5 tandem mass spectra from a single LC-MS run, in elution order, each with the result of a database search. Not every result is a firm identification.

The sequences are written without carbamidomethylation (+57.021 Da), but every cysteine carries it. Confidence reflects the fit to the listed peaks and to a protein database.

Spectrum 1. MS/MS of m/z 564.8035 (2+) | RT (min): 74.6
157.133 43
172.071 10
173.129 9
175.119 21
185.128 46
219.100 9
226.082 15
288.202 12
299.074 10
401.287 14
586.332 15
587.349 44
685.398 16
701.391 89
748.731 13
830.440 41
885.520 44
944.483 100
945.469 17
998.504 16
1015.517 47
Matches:
#1 IANEIENGLR: 95%
Error: -0.9 ppm; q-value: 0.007; Order taken from the database: I5-G8
Labelled peaks:
y1: 175.119
y2: 288.202
y6: 701.391
y7: 830.440
y8: 944.483
y9: 1015.517
b2: 185.128
y9-NH3: 998.504
a2: 157.133
NG internal: 172.071

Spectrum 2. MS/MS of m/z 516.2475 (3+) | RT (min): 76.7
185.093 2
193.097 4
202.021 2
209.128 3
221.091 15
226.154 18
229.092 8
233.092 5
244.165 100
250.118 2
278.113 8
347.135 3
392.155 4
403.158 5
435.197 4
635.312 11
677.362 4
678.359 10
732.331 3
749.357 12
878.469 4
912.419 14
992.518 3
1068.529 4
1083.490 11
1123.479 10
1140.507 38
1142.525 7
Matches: no reliable match

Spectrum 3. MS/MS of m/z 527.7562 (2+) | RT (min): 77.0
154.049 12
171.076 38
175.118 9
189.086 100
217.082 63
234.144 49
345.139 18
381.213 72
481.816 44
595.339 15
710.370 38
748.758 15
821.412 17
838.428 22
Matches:
#1 SEQDTIFSK: 90%
Error: -0.0 ppm; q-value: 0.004; Order taken from the database: S1-E2, T5-I6, S8-K9
Labelled peaks:
y2: 234.144
y3: 381.213
y5: 595.339
y6: 710.370
y7: 838.428
b2: 217.082
b3: 345.139
y7-NH3: 821.412
a2: 189.086

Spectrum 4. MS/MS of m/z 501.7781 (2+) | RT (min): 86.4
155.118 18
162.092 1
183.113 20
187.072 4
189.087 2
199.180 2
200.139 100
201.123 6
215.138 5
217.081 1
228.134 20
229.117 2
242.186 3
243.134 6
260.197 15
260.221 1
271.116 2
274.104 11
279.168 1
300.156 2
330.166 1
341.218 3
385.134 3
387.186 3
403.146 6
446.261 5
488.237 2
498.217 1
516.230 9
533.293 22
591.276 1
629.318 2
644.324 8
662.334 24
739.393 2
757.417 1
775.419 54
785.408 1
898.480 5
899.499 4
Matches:
#1 NIIESGELK: 85%
#2 something else: 15%
Error: +2.3 ppm; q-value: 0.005; Order taken from the database: N1-I2, G6-E7, L8-K9
Labelled peaks:
y2: 260.197
y4: 446.261
y5: 533.293
y6: 662.334
y7: 775.419
b2: 228.134
b3: 341.218
y2-H2O: 242.186
y6-H2O: 644.324
y7-H2O: 757.417
a2: 200.139
GE internal: 187.072
ES-CO internal: 189.087
IE-CO internal: 215.138
ES internal: 217.081
IE internal: 243.134
ESG internal: 274.104
GEL internal: 300.156
IES internal: 330.166
IESG internal: 387.186
ESGE internal: 403.146

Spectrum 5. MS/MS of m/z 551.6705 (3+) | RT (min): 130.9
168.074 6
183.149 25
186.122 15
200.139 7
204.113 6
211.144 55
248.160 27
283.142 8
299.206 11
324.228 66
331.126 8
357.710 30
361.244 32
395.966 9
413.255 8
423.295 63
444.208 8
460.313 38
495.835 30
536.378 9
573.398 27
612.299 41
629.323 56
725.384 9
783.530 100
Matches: no confident match

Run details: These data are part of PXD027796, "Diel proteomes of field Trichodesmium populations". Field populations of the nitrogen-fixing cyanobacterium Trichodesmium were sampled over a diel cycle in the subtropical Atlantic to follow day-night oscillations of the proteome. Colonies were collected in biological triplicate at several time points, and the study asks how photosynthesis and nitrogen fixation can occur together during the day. Hand-picked colonies rinsed in filtered seawater, collected on 0.2 µm filters and flash frozen; SDS protein extraction, tube-gel trypsin digestion; 4 h C18 nanoLC gradient on a Q Exactive HF, MS1 m/z 380-1280, data-dependent acquisition. Sample details: organism: Trichodesmium; material: colonies of mixed morphology; setting: open ocean surface, subtropical Atlantic; extract: SDS protein extract, tryptic digest. Protein cleavage by trypsin. MS used: Q Exactive HF.